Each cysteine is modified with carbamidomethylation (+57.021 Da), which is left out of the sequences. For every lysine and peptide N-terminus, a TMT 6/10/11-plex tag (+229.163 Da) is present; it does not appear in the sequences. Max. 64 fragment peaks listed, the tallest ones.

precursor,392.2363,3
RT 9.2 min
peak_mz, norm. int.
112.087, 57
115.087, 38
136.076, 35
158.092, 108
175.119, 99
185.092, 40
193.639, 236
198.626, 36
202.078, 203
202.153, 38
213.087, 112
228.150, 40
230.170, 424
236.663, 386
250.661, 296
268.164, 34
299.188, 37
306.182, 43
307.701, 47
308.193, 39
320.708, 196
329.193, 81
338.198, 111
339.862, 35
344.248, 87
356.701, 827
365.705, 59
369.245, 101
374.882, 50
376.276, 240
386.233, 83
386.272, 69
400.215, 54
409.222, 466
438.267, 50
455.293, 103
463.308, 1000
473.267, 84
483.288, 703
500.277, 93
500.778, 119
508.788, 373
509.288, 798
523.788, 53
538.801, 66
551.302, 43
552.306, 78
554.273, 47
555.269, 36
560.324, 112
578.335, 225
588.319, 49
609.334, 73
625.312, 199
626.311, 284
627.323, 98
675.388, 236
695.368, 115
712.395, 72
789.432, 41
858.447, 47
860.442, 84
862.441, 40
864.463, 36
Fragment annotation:
* 376.28 = y_1 +K
* 463.31 = y_2 +S
* 578.34 = y_3 +D
* 675.39 = y_4 +P
* 338.20 = y_4++
* 789.43 = y_6 +GG
* 386.27 = b_1 +R
* 193.64 = b_1++
* 250.66 = b_3++ +GG
* 299.19 = b_4++ +P
* 712.40 = b_5 +D
* 356.70 = b_5++
* 400.22 = b_6++ +S
* 560.32 = y_3-H2O
* 329.19 = y_4-H2O++
* 483.29 = b_3-NH3
* 695.37 = b_5-NH3
* 386.23 = prec-H2O+++
* 185.09 = int PD-CO
* 213.09 = int PD
* 112.09 = immonium R-NH3
* 230.17 = intact tag
Suggested sequence: RGGPDSK (moderate, 65%)
Precursor neutral mass: 1173.687 Da

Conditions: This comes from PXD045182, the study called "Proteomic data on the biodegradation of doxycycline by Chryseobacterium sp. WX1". Organism: Chryseobacterium sp. P567. Recorded for this sample: strain: WX1; material: cells; time: 24 h; medium: doxycycline degradation medium. Proteolysis: trypsin. The instrument in this experiment was Orbitrap Exploris 480; ions were fragmented by HCD.